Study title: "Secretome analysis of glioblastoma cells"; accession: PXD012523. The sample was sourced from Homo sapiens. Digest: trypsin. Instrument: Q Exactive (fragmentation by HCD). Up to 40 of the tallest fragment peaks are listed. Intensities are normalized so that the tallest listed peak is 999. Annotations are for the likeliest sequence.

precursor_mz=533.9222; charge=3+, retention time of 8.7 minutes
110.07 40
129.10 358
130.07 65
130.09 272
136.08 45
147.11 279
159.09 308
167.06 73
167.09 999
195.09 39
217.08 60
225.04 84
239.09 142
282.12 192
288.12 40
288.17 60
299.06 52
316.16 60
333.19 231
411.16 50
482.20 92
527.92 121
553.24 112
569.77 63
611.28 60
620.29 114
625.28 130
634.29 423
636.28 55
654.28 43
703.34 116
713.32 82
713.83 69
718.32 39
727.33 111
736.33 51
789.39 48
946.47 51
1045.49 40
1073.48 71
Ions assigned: 147.11 y1, 333.19 y2, 946.47 y7, 703.34 y12++, 282.12 b2, 411.16 b3, 482.20 b4, 553.24 b5, 654.28 b6, 569.77 b10++, 634.29 b11++, 727.33 b12++, 129.10 y1-H2O, 130.09 y1-NH3, 316.16 y2-NH3, 636.28 b6-H2O, 625.28 b11-H2O++, 718.32 b12-H2O++, 167.09 a1, 527.92 precursor-H2O+++, 217.08 internal SE, 288.12 internal SEA, 110.07 immonium H, 159.09 immonium W
Match: H[Carbamidomethyl]SEAATAQREEWK
How sure: likely
Alternative assignments: [Carbamidomethyl]-HSEAATAQREEWK [long shot]
Taxon: Homo sapiens